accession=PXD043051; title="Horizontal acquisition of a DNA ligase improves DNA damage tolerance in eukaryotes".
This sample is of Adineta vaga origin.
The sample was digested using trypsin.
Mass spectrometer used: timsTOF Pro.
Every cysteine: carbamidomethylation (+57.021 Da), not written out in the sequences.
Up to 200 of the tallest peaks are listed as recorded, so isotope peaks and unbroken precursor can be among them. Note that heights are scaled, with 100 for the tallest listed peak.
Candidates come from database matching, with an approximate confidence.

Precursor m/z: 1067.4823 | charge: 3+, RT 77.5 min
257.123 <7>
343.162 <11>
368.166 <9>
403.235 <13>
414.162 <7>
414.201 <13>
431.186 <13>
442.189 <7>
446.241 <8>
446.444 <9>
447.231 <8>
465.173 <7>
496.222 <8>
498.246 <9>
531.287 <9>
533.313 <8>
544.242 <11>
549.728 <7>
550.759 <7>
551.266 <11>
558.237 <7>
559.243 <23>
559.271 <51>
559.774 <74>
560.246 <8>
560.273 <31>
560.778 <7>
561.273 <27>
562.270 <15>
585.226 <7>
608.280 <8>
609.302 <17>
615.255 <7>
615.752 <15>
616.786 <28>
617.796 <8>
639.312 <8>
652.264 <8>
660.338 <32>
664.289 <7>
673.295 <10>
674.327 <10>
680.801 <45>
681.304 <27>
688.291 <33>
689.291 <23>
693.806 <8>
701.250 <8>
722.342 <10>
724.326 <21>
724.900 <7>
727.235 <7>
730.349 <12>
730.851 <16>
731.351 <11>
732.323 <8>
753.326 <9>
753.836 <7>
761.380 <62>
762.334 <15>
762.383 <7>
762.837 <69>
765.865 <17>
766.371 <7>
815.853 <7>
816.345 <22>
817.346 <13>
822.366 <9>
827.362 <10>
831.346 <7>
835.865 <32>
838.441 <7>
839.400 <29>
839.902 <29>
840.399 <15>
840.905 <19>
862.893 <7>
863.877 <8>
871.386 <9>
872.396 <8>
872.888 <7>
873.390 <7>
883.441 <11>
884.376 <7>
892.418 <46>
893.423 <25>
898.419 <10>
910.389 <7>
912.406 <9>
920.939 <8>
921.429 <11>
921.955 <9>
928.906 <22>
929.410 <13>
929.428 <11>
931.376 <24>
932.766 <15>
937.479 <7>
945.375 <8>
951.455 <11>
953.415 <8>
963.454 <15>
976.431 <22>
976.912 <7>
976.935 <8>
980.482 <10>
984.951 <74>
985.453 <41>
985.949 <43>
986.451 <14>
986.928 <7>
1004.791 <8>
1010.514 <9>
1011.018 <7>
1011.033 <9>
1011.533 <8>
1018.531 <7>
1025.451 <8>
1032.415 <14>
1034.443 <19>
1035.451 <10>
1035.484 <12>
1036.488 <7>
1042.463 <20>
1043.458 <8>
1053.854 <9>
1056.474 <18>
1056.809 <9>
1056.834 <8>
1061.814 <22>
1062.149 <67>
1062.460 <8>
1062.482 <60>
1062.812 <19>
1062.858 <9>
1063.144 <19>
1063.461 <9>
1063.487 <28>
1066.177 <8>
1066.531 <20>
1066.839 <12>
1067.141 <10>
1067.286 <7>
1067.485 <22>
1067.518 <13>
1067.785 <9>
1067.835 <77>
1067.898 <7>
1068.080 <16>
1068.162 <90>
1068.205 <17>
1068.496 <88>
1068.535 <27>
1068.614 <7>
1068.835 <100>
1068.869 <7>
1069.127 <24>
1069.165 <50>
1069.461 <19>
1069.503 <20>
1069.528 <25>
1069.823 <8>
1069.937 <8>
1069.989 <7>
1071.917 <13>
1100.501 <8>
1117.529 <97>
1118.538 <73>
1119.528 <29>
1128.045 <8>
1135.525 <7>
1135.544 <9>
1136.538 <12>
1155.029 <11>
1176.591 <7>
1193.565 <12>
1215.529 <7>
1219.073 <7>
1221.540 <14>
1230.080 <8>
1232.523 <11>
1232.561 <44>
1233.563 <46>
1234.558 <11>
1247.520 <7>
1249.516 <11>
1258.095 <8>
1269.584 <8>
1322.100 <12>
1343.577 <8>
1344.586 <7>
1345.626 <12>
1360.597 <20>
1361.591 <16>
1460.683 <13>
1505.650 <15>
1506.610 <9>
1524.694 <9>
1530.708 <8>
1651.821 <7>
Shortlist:
- SSQQQEQDTTNLYFANLDPQMTEQDLR | confident, 99%
Mods: none
Calculated mass: 3199.4364 Da
Precursor mass error: -3.5 ppm
Share of listed intensity explained: 36%
Bonds covered: 19 of 26
Precursor neutral mass: 3199.425 Da
Residues whose order the peaks leave open: S1-Q4, T10-N11, P19-Q20, D25-R27
Peaks accounted for:
343.162 internal-NLD
403.235 y3
414.162 b4-NH3
414.201 internal-ANLD
431.186 b4
446.241 internal-FANL
496.222 internal-YFAN
531.287 y4
550.759 y9-NH3^2+
559.243 b5
559.271 y9^2+
560.246 b5 M+1
608.280 y10-NH3^2+
616.786 y10^2+
660.338 y5
688.291 b6
689.291 b6 M+1
730.349 y12^2+
730.851 y12^2+ M+1
731.351 y12^2+ M+2
761.380 y6
762.383 y6 M+1
765.865 y13^2+
766.371 y13^2+ M+1
816.345 b7
817.346 b7 M+1
839.400 y14^2+
839.902 y14^2+ M+1
840.399 y14^2+ M+2
840.905 y14^2+ M+3
892.418 y7
893.423 y7 M+1
912.406 y15-NH3^2+
920.939 y15^2+
931.376 b8
1032.415 b9
1061.814 precursor-NH3^3+
1062.149 precursor-NH3^3+ M+1
1062.482 precursor-NH3^3+ M+2
1062.812 precursor-NH3^3+ M+3
1067.485 precursor^3+
1100.501 y9-NH3
1117.529 y9
1118.538 y9 M+1
1135.544 y19^2+
1215.529 y10-NH3
1232.561 y10
1233.563 y10 M+1
1234.558 y10 M+2
1247.520 b11
1343.577 b12-NH3
1344.586 b12-NH3 M+1
1345.626 y11
1360.597 b12
1361.591 b12 M+1
1505.650 b13-H2O
1506.610 b13-NH3
1530.708 y13